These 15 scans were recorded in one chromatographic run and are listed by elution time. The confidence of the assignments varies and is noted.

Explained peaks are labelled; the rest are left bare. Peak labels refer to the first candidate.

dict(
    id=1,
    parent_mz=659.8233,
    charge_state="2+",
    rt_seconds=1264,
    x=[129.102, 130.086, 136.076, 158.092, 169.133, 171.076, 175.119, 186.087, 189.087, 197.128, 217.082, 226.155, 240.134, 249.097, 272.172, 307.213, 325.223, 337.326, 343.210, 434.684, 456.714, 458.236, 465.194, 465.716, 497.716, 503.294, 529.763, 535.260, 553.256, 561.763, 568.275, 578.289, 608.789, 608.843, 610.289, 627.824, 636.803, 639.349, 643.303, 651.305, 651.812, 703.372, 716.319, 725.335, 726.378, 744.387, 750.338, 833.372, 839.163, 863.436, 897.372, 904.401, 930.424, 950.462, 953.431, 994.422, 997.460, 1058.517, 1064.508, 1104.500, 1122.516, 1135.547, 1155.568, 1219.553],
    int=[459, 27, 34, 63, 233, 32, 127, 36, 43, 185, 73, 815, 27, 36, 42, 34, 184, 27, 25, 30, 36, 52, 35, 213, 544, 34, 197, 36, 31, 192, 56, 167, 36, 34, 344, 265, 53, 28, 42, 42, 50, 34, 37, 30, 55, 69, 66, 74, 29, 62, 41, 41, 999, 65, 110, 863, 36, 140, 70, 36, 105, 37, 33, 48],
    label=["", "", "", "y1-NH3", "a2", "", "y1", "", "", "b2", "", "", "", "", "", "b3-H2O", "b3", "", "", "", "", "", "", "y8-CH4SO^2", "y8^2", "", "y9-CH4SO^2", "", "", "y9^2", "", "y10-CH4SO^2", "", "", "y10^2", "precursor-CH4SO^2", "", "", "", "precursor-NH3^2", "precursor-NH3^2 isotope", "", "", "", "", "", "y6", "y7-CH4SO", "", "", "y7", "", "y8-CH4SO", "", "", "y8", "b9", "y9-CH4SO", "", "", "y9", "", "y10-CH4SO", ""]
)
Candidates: {"VPKPM(ox)AGM(diox)HFR": "90%"}
Precursor error: -0.1 ppm | Intensity explained: 64% | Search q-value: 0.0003 | Observed mass: 1317.632 Da | Residues the ladder does not order: A6-H9

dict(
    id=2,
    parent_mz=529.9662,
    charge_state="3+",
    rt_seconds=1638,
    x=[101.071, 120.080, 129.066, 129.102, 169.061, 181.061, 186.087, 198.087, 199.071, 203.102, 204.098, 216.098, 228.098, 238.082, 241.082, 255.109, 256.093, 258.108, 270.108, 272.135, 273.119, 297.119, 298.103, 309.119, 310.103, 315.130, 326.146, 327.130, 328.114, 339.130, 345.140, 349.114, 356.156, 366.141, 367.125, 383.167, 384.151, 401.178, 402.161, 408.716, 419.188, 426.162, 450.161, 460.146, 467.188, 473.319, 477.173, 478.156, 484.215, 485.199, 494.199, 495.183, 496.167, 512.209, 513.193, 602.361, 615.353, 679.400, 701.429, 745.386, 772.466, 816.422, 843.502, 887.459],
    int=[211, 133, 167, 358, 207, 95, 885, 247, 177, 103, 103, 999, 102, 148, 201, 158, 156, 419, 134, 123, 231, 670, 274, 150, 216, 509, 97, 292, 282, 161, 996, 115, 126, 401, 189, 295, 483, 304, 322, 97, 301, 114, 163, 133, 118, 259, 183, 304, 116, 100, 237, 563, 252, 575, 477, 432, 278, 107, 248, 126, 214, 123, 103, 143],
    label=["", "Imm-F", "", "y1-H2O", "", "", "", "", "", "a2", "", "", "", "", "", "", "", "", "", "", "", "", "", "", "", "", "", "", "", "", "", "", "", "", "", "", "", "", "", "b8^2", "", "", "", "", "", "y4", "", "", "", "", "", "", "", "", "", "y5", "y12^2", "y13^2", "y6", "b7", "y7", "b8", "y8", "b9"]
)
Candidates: {"TEKPFAAAAVEGIRK": "90%"}
Precursor error: -0.8 ppm | Intensity explained: 16% | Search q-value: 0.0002 | Observed mass: 1586.877 Da | Residues the ladder does not order: T1-E2, P4-A7, G12-K15

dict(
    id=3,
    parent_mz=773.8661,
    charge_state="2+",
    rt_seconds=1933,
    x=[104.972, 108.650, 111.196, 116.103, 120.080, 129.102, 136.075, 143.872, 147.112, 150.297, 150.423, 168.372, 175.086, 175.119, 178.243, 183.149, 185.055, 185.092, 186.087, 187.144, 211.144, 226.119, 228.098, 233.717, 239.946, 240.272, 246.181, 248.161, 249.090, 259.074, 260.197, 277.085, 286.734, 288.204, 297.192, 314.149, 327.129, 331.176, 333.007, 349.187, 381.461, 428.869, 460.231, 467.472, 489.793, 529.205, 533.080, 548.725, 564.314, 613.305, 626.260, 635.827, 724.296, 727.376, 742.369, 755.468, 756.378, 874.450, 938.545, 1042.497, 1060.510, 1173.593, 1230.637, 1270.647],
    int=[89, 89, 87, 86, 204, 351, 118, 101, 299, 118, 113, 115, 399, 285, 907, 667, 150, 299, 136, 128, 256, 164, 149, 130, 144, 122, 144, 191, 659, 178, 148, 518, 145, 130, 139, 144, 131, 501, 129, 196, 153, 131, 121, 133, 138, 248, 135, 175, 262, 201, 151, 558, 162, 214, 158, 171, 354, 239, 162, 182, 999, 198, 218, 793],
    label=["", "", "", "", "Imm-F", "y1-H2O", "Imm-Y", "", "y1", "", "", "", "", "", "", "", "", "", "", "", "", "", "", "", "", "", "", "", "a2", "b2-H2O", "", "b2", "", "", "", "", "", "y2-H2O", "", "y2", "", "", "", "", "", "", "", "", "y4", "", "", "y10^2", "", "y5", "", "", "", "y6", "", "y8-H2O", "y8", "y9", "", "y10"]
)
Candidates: {"M(ox)EPIGEFYSKW(ox)K": "90%"}
Precursor error: +0.2 ppm | Intensity explained: 42% | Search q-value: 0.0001 | Organism: Prevotella intermedia | Observed mass: 1545.718 Da | Residues the ladder does not order: M1-E2, G5-E6, S9-K10

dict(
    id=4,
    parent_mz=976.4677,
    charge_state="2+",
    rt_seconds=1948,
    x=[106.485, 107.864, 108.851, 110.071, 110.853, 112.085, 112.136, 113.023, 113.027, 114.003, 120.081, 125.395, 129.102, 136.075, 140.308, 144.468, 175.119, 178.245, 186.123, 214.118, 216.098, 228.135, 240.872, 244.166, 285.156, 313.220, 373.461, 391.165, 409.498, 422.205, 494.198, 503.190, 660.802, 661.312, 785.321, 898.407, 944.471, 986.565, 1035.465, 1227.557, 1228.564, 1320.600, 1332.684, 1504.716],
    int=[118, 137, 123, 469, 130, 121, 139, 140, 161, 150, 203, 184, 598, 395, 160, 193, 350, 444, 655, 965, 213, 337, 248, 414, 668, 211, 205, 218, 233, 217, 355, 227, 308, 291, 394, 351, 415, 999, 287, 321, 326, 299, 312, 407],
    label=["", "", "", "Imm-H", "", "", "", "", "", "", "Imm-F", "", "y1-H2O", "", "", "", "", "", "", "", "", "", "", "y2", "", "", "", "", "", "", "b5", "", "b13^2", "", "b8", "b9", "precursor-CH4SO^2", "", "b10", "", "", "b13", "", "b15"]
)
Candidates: {"(+26)-GGSEHSFGIHVADIAGM(ox)PK": "35%"}
Observed mass: 1950.921 Da

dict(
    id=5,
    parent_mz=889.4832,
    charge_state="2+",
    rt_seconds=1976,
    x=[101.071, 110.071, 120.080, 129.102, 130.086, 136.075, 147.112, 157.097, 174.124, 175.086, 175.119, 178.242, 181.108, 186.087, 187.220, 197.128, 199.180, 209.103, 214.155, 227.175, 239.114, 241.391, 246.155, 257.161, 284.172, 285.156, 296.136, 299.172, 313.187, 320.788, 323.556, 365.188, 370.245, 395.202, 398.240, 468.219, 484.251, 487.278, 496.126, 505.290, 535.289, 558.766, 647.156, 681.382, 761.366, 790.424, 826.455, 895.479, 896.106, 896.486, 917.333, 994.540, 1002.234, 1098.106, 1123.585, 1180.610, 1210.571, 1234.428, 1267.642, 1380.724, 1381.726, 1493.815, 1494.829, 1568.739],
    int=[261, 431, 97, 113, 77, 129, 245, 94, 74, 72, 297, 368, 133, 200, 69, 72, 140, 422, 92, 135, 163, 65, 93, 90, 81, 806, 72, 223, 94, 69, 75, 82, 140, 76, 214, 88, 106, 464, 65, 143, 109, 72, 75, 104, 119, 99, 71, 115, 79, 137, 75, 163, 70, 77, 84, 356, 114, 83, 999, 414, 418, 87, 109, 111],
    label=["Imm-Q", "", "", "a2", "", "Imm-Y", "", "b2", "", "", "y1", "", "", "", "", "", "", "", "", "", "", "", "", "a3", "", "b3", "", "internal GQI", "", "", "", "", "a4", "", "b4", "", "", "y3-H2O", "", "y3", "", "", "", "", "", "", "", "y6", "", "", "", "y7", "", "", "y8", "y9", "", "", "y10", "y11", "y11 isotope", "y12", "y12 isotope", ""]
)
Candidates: {"VGQIISGEVYQVW(ox)KR": "65%"}
Observed mass: 1776.952 Da

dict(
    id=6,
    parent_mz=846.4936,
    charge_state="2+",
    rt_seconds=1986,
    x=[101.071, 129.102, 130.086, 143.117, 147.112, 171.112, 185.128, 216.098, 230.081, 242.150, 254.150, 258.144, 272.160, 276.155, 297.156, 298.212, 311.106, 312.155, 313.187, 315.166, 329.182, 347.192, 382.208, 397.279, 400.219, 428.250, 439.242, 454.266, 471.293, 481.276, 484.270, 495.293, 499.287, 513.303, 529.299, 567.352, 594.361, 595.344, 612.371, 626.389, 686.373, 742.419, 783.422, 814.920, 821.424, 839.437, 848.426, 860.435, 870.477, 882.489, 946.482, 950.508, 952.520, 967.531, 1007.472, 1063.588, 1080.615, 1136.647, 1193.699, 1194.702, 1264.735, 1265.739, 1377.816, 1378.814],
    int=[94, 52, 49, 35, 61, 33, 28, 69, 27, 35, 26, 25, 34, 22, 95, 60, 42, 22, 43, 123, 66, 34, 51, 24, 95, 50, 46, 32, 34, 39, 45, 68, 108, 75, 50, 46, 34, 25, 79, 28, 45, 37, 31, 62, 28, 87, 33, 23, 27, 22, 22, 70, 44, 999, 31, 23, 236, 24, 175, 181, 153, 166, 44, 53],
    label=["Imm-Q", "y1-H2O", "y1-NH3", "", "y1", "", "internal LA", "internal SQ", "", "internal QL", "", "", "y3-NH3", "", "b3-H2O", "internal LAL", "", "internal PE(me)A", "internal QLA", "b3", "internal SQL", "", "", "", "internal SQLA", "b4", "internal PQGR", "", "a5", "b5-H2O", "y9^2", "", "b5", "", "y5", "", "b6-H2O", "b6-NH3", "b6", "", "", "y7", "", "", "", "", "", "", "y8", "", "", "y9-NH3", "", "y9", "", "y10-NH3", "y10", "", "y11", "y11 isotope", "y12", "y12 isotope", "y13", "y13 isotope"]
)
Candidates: {"VSQLALLPQGRPE(me)AAK": "85%"}
Precursor error: -0.2 ppm | Intensity explained: 78% | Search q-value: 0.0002 | Observed mass: 1690.973 Da | Residues the ladder does not order: V1-Q3, G10-R11, P12-A15

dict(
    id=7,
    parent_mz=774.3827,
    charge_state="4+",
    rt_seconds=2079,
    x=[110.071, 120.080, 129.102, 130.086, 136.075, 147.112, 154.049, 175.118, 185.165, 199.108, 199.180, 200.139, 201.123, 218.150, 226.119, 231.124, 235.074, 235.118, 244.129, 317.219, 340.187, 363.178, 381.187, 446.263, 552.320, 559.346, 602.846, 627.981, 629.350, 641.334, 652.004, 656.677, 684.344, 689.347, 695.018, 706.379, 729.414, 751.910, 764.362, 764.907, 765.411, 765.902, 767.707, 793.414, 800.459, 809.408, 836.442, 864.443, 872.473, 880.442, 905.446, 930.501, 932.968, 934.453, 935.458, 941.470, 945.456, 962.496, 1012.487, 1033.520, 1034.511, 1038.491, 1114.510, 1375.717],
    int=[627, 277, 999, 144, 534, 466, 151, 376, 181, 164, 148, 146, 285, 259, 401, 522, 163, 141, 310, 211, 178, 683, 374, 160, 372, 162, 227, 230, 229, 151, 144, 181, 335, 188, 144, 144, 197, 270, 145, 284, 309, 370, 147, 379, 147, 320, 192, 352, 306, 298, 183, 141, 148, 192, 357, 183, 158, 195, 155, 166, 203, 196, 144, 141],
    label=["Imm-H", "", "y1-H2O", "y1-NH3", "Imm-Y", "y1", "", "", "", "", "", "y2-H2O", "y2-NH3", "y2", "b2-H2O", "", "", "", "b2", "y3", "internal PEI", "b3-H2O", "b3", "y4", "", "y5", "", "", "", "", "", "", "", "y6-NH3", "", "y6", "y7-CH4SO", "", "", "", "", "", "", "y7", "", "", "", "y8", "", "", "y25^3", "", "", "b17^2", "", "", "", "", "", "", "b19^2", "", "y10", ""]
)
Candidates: {"DKHPEIIIEYHGHSGPGLSM(diox)ASM(ox)LEVAK": "90%"}
Precursor error: +3.8 ppm | Intensity explained: 47% | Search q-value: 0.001 | Observed mass: 3093.502 Da | Residues the ladder does not order: D1-K2, P4-G17

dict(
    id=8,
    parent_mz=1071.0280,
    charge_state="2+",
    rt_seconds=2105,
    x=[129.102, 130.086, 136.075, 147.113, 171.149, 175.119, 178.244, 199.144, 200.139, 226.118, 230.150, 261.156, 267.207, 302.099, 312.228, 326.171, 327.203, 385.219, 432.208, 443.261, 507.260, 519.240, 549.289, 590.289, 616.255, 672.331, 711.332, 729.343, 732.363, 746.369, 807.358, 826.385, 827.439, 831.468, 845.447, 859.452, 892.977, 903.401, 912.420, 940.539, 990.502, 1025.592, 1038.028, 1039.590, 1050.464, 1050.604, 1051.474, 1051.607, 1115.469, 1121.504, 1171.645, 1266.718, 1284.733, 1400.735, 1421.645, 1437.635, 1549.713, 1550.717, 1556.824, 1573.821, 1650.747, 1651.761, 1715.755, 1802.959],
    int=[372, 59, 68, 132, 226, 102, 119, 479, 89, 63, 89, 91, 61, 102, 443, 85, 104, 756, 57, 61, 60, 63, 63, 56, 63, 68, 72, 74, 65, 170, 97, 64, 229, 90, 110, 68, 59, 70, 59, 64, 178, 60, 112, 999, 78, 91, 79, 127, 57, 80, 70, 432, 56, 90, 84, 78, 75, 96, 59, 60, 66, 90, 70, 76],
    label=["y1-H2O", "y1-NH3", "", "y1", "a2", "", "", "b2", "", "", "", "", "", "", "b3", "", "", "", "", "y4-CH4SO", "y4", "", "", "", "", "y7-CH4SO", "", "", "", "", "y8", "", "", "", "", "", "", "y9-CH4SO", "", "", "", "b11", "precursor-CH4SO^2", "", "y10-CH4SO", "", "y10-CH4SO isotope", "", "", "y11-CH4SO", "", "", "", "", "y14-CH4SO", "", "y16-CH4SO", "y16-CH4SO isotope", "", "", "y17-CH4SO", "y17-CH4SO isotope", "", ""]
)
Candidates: {"VVLLTGAGDKAFC(cam)AGGDM(ox)NVK selected as M+2": "60%"}
Observed mass: 2140.041 Da (M+2 peak)

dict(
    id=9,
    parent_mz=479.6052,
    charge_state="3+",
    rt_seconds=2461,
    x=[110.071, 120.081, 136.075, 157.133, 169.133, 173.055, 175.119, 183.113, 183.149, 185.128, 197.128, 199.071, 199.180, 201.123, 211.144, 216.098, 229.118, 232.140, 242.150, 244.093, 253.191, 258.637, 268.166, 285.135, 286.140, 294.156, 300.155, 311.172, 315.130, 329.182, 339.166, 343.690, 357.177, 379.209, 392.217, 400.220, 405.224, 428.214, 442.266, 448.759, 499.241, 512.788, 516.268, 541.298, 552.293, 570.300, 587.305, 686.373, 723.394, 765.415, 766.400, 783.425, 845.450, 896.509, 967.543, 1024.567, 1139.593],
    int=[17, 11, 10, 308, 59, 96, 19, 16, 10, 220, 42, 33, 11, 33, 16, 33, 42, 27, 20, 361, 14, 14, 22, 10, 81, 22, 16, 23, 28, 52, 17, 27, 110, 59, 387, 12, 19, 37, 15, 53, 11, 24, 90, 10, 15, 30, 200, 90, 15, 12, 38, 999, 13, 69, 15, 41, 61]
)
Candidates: unassigned
Observed mass: 1435.794 Da

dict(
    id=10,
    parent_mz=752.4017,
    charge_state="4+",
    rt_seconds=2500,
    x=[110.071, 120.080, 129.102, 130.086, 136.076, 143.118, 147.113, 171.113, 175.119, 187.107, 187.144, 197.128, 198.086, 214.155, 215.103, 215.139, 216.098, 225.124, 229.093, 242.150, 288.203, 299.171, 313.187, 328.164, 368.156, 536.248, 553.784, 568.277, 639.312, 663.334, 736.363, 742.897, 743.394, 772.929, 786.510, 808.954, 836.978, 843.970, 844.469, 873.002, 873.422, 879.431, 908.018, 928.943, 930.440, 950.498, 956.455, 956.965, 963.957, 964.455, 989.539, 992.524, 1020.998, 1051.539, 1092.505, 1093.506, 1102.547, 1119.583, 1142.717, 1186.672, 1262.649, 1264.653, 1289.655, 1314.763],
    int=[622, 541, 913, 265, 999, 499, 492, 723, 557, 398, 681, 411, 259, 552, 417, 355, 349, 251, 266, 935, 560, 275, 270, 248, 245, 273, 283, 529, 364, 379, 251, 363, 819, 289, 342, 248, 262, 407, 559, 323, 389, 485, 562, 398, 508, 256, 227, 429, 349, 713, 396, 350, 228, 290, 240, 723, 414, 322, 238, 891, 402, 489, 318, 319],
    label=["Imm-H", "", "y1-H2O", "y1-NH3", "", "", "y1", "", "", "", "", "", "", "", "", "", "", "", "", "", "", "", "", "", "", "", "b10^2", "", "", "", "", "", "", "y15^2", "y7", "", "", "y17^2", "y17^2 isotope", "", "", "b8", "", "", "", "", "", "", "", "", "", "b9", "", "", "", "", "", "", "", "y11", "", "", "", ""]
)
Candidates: {"KHSEPATQINNVAAGTSLGDLDVLADLKK selected as M+1": "80%", "KHSEPATQINN(deam)VAAGTSLGDLDVLADLKK": "5%"}
The extra dalton could be deamidation or an isotope peak.
Organism: Prevotella intermedia | Observed mass: 3005.578 Da (M+1 peak)

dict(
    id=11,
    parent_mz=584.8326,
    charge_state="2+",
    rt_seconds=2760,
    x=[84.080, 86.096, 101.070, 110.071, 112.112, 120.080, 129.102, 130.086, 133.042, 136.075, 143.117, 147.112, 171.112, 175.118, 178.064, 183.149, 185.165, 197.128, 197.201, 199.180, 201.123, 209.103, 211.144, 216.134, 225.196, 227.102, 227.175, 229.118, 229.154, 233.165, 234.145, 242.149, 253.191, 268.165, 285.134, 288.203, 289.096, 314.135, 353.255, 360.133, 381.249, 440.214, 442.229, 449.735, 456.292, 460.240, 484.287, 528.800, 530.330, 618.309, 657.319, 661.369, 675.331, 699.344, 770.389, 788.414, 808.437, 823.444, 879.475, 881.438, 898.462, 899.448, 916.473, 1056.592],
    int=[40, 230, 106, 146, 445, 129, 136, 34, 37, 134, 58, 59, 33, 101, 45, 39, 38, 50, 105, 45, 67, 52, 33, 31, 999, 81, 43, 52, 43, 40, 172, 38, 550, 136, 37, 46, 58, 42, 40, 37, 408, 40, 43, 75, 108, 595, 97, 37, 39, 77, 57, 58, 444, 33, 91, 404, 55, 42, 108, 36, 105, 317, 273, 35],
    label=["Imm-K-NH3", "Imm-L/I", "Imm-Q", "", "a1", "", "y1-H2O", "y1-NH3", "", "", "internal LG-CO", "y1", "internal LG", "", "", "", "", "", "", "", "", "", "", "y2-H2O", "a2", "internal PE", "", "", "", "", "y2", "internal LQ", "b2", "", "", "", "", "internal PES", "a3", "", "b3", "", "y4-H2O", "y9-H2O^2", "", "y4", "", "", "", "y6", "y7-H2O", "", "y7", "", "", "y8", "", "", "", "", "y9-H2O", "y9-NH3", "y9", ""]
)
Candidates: {"(+26)-ILQLGGTPESK": "85%"}
Precursor error: +0.6 ppm | Intensity explained: 72% | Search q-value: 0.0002 | Observed mass: 1167.651 Da | Residues the ladder does not order: I1-L2, G6-T7, P8-E9

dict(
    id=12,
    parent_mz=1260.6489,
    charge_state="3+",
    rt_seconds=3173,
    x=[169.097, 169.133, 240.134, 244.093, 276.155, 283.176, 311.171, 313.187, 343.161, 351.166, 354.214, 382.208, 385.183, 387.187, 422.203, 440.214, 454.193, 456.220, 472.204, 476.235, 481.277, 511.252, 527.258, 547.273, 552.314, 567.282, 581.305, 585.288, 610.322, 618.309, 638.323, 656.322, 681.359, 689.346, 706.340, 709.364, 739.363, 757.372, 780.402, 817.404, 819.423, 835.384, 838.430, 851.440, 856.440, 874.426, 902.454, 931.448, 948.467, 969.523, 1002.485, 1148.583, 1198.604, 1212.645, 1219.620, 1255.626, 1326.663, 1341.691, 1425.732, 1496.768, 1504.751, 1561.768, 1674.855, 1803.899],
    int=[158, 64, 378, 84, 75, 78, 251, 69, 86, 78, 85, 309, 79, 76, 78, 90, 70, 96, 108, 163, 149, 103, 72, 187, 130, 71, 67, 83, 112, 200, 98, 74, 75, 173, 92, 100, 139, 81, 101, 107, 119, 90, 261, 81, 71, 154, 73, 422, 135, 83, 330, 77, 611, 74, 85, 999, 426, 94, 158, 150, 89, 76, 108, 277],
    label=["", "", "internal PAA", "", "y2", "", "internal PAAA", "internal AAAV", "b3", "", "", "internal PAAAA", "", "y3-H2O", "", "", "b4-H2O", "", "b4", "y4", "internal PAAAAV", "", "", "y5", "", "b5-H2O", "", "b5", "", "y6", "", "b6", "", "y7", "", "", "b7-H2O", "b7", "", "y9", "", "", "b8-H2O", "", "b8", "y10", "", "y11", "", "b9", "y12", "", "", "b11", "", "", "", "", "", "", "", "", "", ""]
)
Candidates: {"EVNELATVLKDE(me)YGIE(me)PAAAAVAVAGPAAGGGAAAAAEEK": "25%", "EVNELATVLKDEYGIEPAAAAVAVAGPAAGGGAAAAAE(me)E(me)K": "10%"}
Positional isomers that this scan does not fully resolve.
Observed mass: 3778.925 Da

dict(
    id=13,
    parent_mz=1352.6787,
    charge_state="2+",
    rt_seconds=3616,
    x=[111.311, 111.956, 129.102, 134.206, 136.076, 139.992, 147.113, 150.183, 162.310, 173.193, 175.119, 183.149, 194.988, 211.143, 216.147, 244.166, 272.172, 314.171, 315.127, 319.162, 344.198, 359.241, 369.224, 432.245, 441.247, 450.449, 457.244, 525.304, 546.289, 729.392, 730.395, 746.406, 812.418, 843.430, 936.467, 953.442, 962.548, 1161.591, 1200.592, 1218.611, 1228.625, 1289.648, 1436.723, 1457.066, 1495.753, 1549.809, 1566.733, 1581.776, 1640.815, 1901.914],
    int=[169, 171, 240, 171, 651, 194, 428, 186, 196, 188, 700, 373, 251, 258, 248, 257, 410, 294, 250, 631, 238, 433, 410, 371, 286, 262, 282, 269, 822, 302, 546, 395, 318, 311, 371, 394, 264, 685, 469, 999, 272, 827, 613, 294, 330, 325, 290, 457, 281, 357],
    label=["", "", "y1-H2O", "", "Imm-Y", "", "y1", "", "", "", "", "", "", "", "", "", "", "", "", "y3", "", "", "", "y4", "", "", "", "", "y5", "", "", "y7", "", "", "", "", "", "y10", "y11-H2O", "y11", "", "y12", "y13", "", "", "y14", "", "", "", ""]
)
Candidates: {"YSIGLGSTASAFLFAGPQW(kyn)SINIGDK": "40%"}
Observed mass: 2703.343 Da

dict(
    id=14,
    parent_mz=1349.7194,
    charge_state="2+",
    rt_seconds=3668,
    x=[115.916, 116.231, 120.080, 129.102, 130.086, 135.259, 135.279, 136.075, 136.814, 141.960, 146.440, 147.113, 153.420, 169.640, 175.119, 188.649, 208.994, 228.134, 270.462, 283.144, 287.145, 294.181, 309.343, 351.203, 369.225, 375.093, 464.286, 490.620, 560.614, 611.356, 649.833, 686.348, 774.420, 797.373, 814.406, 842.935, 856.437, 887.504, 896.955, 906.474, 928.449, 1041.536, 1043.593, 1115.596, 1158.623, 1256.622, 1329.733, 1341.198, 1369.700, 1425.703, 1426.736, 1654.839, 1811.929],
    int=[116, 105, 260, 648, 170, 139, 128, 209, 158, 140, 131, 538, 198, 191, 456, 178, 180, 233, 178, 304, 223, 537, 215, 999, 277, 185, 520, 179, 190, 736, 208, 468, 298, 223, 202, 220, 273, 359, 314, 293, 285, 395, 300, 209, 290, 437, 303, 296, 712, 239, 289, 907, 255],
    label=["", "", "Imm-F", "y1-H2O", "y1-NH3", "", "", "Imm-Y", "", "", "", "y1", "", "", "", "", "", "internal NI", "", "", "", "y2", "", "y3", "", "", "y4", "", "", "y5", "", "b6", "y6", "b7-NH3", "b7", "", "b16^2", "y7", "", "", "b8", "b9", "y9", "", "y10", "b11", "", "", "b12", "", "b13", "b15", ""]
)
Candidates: {"VRETAEQNINTIGLDGVLYFLGFK selected as M+1": "99%"}
Intensity explained: 62% | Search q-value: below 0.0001 | Observed mass: 2697.424 Da (M+1 peak) | Residues the ladder does not order: V1-E6, N10-T11

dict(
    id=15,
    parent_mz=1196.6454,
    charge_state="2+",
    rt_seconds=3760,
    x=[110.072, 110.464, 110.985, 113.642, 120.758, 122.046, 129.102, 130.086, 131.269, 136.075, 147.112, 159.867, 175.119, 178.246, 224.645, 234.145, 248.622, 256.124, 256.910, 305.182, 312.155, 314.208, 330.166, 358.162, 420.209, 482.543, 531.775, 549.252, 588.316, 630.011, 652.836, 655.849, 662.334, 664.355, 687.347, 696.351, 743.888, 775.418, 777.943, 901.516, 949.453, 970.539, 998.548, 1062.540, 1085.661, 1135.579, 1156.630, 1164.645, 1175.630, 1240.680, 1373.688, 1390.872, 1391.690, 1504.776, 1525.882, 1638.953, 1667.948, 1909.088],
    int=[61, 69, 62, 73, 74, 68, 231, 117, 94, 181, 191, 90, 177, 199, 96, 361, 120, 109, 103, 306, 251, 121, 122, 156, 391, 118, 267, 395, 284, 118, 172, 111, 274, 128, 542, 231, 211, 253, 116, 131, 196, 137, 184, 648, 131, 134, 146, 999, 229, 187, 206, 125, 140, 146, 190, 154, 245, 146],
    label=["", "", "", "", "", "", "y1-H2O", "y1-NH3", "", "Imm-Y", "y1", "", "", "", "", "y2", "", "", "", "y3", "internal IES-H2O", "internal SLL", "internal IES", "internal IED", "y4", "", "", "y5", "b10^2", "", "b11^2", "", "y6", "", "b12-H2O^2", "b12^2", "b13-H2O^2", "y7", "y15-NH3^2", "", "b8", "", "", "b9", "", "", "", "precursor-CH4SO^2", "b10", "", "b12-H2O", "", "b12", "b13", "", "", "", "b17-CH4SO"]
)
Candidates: {"(+26)-RLYNM(ox)TAGIIESLLLIEDASK": "25%", "(+26)-RLYNM(ox)TAGIIESLLLLEDASK": "25%"}
Mass alone cannot separate the I and L versions.
Observed mass: 2391.276 Da

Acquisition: Sample origin: Prevotella intermedia ATCC 25611 = DSM 20706. Digestion: trypsin. Spectra from Orbitrap Fusion Lumos.